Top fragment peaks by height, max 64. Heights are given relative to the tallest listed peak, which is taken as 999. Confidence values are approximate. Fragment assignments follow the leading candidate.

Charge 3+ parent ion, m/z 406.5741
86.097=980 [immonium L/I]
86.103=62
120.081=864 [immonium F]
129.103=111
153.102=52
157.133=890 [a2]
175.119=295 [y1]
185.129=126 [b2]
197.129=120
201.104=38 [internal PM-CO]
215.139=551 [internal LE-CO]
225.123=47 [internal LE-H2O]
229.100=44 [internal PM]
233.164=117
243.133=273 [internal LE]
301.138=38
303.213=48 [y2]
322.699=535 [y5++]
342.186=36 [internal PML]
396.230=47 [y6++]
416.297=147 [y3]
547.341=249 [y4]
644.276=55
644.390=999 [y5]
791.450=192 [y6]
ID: ALELFPMLKR - 0.99
Mass error: +0.2 ppm; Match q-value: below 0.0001; Species: Dreissena polymorpha; Precursor neutral mass: 1216.700 Da; Stretches of unproven order: A1-L2, E3-L4

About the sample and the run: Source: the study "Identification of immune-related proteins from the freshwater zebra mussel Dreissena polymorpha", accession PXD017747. Sample origin: Dreissena polymorpha. Peptides were produced with trypsin as the protease. Mass spectrometer used: Q Exactive HF.